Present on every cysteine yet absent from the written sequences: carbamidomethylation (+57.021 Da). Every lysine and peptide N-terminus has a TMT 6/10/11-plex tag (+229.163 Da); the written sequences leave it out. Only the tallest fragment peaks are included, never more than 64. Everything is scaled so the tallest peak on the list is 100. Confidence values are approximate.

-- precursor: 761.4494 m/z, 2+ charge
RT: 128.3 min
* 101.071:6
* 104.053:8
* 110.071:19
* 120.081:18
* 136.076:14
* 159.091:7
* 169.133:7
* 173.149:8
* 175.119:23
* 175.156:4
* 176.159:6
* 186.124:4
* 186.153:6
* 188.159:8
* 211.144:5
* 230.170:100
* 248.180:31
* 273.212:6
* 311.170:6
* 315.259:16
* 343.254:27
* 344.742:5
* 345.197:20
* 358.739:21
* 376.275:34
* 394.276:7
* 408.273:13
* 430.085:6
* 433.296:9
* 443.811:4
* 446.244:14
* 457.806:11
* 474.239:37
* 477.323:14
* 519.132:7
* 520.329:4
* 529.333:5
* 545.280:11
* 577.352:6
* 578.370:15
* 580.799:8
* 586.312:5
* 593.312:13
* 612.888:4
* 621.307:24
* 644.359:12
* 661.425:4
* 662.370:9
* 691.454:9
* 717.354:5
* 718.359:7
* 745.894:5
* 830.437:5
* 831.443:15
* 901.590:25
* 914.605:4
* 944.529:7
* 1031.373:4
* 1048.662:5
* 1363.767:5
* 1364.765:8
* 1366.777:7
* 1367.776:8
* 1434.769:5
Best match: DEFPLLTTK
Certainty: 99%
Mods: only the fixed ones; Chemical formula: C65[13C]8H118N12[15N]2O20; Mass error: -0.9 ppm; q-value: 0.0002; Source protein: Thymidylate synthase (Tyms, P07607); Position in protein: 63-71; Residues the ladder does not order: none
Annotation: 120.081 -> immonium F; 230.170 -> cleaved tag; 345.197 -> b1; 376.275 -> y1; 446.244 -> a2; 474.239 -> b2; 477.323 -> y2; 578.370 -> y3; 593.312 -> a3; 621.307 -> b3; 691.454 -> y4; 718.359 -> b4; 831.443 -> b5; 901.590 -> y6; 944.529 -> b6; 1048.662 -> y7

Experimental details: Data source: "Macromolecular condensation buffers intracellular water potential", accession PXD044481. Organism of origin: Mus musculus. Experimental condition: material: primary lung fibroblasts; tmt channels: control, hypoosmotic, hyperosmotic, low temperature, high temperature (duplicates) mixed in one run. Proteolytic enzyme: trypsin. Instrument = Q Exactive; fragmentation = HCD.